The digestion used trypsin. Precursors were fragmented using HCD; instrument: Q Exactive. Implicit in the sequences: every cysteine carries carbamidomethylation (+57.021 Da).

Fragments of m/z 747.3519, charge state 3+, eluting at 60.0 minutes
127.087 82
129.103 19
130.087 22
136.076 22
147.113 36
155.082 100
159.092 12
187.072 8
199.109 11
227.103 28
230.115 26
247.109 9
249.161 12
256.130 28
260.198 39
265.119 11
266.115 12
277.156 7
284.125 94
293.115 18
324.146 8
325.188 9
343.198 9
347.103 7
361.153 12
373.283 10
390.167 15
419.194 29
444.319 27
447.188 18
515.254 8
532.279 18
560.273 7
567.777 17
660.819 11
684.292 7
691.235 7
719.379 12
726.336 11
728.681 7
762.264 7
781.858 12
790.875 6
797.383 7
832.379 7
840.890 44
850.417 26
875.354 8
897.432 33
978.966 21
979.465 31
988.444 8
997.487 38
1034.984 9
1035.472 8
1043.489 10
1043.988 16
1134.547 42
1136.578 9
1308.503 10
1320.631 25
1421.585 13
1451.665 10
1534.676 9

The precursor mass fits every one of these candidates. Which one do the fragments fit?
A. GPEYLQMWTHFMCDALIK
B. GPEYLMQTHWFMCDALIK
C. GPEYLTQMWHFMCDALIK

Best fit: C

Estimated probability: 99%
Peak labels:
a2: 127.087
y1-H2O: 129.103
y1-NH3: 130.087
Imm-Y: 136.076
y1: 147.113
b2: 155.082
Imm-W: 159.092
internal DA: 187.072
internal PE-CO: 199.109
internal PE: 227.103
internal TQ: 230.115
internal YL-CO: 249.161
a3: 256.130
y2: 260.198
internal EY-CO: 265.119
b3-H2O: 266.115
internal YL: 277.156
b3: 284.125
internal EY: 293.115
internal WH: 324.146
internal LTQ-H2O: 325.188
internal LTQ: 343.198
internal CDA: 347.103
internal TQM: 361.153
y3: 373.283
internal PEY: 390.167
a4: 419.194
y4: 444.319
b4: 447.188
a5: 532.279
b5: 560.273
y9++: 567.777
y10++: 660.819
y6: 719.379
y11++: 726.336
y12-NH3++: 781.858
y13-NH3++: 832.379
y13++: 840.890
y7: 850.417
y14++: 897.432
y15++: 978.966
y15++ isotope: 979.465
y8: 997.487
y16++: 1043.489
y16++ isotope: 1043.988
y9: 1134.547
y10: 1320.631
y11: 1451.665